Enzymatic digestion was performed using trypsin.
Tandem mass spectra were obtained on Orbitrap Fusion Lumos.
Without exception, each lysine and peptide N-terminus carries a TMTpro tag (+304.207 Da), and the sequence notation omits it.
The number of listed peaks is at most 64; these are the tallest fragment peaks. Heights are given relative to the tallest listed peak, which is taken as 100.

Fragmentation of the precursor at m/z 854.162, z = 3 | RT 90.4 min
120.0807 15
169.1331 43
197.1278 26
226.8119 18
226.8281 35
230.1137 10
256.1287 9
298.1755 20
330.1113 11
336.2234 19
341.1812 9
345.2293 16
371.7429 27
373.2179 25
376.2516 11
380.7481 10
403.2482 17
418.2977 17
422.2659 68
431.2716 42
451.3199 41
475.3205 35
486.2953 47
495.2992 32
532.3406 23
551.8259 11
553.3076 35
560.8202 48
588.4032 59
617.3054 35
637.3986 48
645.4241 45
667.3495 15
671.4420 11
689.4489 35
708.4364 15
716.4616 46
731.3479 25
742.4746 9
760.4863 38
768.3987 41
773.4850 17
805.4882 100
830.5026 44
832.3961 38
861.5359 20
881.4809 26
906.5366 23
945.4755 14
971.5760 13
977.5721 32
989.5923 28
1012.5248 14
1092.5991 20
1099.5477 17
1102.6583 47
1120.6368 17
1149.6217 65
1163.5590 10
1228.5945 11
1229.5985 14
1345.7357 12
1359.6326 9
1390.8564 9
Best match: NLLAGGFN[+0.9840]GPVLPVTPAWK
Assignment confidence: 98%
Modifications: deamidation on N8
Molecular formula: C109[13C]14H192N24[15N]4O30
Calculated mass: 2559.4710 Da
Backbone bonds with an ion: 15 of 18
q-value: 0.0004
Neutral mass: 2559.464 Da
Stretches of unproven order: N1-L2, P10-V11, P13-V14
Ions assigned:
120.0807 15 imm F
169.1331 43 ?
197.1278 26 ?
226.8119 18 ?
226.8281 35 ?
230.1137 10 ?
256.1287 9 ?
298.1755 20 int PVT
330.1113 11 ?
336.2234 19 ?
341.1812 9 ?
345.2293 16 ?
371.7429 27 ?
373.2179 25 ?
376.2516 11 ?
380.7481 10 ?
403.2482 17 y4 2+
418.2977 17 ?
422.2659 68 ?
431.2716 42 ?
451.3199 41 y1
475.3205 35 ?
486.2953 47 ?
495.2992 32 ?
532.3406 23 b2
551.8259 11 ?
553.3076 35 ?
560.8202 48 ?
588.4032 59 ?
617.3054 35 ?
637.3986 48 y2
645.4241 45 b3
667.3495 15 ?
671.4420 11 ?
689.4489 35 ?
708.4364 15 y3
716.4616 46 b4
731.3479 25 ?
742.4746 9 ?
760.4863 38 ?
768.3987 41 ?
773.4850 17 b5
805.4882 100 y4
830.5026 44 b6
832.3961 38 ?
861.5359 20 ?
881.4809 26 ?
906.5366 23 y5
945.4755 14 ?
971.5760 13 ?
977.5721 32 b7
989.5923 28 ?
1012.5248 14 ?
1092.5991 20 b8
1099.5477 17 ?
1102.6583 47 y7
1120.6368 17 ?
1149.6217 65 b9
1163.5590 10 ?
1228.5945 11 ?
1229.5985 14 ?
1345.7357 12 b11
1359.6326 9 ?
1390.8564 9 ?